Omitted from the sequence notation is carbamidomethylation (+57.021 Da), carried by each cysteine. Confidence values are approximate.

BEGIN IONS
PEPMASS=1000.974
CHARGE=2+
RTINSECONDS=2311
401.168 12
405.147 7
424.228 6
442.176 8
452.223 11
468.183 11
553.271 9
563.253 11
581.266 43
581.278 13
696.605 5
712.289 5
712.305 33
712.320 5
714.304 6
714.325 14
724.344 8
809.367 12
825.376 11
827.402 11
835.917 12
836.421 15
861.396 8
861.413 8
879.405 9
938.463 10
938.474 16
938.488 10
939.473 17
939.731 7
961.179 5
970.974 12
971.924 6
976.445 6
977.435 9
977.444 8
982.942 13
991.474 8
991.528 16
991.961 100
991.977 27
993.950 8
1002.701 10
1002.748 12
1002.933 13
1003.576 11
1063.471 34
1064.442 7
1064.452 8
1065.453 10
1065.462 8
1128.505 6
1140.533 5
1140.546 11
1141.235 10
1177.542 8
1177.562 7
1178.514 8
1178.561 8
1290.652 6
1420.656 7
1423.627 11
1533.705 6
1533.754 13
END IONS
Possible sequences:
#1 ENSHIMLISDSNENELR | 0.99
Modified residues: none | Molecular formula: C81H133N25O32S | Monoisotopic mass: 1999.9269 Da | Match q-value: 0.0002 | Source protein: AbrB/MazE/SpoVT family DNA-binding domain-containing protein (NEF87_003652, A0ABY6HX04) | Position in protein: 29-45 | Protein's organism: Candidatus Lokiarchaeum | Neutral mass: 1999.933 Da
Fragment matches: {"y7": 861.413, "y8 +D": 976.445, "y9 +S": 1063.471, "y12 +MLI": 1420.656, "y13 +I": 1533.754, "y14^2+ +H": 835.917, "b4": 468.183, "b5 +I": 581.266, "b6 +M": 712.305, "b7 +L": 825.376, "b8 +I": 938.474, "b10 +SD": 1140.533, "y14-NH3^2+": 827.402, "b5-H2O": 563.253, "a5": 553.271, "p-H2O^2+": 991.961, "internal NSHI": 452.223, "y14^2+ 13C": 836.421, "b8 13C": 939.473}

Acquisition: The sample comes from Candidatus Lokiarchaeum ossiferum. Experimental condition: material: formaldehyde-crosslinked cell lysate; treatment: IgG beads (control); extract: immunoprecipitation, on-bead digest. Cleavage enzyme: trypsin. The measurements were made on timsTOF HT.